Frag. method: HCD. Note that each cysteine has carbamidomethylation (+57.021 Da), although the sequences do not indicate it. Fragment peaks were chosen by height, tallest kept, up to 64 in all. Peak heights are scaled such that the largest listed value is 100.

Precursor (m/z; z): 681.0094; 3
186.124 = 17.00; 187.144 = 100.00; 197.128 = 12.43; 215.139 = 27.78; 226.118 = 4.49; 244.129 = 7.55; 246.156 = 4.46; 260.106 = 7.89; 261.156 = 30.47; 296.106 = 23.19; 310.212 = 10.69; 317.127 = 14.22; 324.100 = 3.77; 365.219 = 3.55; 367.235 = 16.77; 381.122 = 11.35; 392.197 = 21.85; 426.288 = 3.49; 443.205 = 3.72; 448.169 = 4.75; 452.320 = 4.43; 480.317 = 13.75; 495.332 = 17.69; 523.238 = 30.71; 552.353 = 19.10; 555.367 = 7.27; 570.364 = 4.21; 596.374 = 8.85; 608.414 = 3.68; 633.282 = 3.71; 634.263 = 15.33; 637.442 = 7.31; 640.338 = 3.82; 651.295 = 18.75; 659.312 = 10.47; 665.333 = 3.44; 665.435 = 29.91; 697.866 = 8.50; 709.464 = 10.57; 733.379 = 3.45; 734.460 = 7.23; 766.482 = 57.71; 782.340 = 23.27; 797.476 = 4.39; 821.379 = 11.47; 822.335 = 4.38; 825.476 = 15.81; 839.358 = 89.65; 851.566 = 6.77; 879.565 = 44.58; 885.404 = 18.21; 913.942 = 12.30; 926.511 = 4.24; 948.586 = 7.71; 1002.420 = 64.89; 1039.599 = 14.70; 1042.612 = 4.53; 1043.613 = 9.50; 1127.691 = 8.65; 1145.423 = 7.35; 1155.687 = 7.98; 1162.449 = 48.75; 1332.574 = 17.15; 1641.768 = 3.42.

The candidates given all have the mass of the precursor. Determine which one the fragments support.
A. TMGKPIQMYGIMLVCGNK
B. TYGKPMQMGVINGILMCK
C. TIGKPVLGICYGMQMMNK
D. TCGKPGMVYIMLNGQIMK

C
Totals of matched b and y ions: 1 for A, 0 for B, 17 for C and 0 for D.

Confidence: 0.99
Explained peaks: 186.124 [internal GK], 187.144 [a2], 197.128 [b2-H2O], 215.139 [b2], 244.129 [y2-NH3], 260.106 [internal MQ], 261.156 [y2], 296.106 [internal CY-CO], 310.212 [internal PVL], 317.127 [internal GMQ], 324.100 [internal CY], 367.235 [internal PVLG], 381.122 [internal CYG], 392.197 [y3], 448.169 [internal GMQM], 480.317 [internal PVLGI], 523.238 [y4], 596.374 [b6], 634.263 [y5-NH3], 651.295 [y5], 709.464 [b7], 766.482 [b8], 782.340 [y6], 821.379 [y14(2+)], 822.335 [y7-NH3], 839.358 [y7], 851.566 [a9], 879.565 [b9], 913.942 [y16(2+)], 1002.420 [y8], 1039.599 [b10], 1145.423 [y9-NH3], 1162.449 [y9], 1641.768 [y14]